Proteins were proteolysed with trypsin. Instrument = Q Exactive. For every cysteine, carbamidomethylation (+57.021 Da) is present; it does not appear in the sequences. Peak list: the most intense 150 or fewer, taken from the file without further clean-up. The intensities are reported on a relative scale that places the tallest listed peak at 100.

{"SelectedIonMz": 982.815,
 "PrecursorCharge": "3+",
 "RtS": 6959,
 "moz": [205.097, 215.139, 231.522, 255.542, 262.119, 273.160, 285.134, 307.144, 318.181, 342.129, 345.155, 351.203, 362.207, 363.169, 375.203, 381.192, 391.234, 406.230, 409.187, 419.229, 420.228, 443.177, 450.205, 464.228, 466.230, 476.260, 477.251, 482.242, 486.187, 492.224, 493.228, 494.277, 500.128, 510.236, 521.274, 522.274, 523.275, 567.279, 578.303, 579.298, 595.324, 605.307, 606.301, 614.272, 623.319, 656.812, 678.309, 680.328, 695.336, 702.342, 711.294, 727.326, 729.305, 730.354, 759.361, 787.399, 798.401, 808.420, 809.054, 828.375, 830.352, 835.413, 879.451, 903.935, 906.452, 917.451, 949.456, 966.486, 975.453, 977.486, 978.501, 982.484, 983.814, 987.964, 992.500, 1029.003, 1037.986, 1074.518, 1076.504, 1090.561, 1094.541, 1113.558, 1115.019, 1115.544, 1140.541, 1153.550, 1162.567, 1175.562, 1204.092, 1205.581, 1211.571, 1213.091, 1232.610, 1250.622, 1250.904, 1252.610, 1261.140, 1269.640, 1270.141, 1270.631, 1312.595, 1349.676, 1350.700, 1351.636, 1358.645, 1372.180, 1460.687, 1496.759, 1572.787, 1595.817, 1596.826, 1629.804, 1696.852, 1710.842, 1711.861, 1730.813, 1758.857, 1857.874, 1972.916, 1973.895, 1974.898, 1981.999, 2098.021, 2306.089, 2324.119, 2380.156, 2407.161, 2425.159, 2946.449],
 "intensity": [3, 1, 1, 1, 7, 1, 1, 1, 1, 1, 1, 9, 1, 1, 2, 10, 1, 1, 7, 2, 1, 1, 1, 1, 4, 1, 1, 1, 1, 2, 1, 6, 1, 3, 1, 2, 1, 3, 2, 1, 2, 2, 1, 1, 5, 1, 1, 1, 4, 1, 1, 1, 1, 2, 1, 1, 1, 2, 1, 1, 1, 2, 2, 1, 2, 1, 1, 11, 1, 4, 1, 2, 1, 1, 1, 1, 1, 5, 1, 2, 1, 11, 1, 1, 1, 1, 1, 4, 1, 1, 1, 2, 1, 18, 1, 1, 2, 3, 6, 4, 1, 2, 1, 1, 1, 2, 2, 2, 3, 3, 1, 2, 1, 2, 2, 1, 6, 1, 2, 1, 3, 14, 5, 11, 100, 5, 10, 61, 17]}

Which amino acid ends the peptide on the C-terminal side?
Lysine [K].

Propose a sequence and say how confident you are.
  GFGFITPEDGSKDVFVHFSAIQTN[Deamidated]GFK | 99%

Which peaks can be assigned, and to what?
351.203 is y3 | 466.230 is y4 | 567.279 is y5 | 695.336 is y6 | 808.420 is y7 | 879.451 is y8 | 966.486 is y9 | 1113.558 is y10 | 1250.622 is y11 | 1349.676 is y12 | 1496.759 is y13 | 1595.817 is y14 | 798.401 is y14++ | 1710.842 is y15 | 2098.021 is y19 | 2324.119 is y21 | 1162.567 is y21++ | 2425.159 is y22 | 1213.091 is y22++ | 1269.640 is y23++ | 205.097 is b2 | 262.119 is b3 | 409.187 is b4 | 522.274 is b5 | 623.319 is b6 | 1351.636 is b13 | 917.451 is b17++ | 2380.156 is b22 | 678.309 is y6-NH3 | 949.456 is y9-NH3 | 1232.610 is y11-H2O | 2306.089 is y21-H2O | 1153.550 is y21-H2O++ | 2407.161 is y22-H2O | 1204.092 is y22-H2O++ | 605.307 is b6-H2O | 381.192 is a4 | 494.277 is a5 | 595.324 is a6 | 2946.449 is precursor | 215.139 is int IT | 285.134 is int HF | 318.181 is int GFI | 342.129 is int PED | 362.207 is int FIT | 419.229 is int GFIT | 443.177 is int TPED | 486.187 is int PEDGS | 523.275 is b5 isotope | 1270.141 is y23++ isotope | 1596.826 is y14 isotope

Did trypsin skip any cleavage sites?
Yes: after K12 (1 in all).

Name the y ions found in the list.
y3, y4, y5, y6, y7, y8, y9, y10, y11, y12, y13, y14, y15, y19, y21, y22 and y23.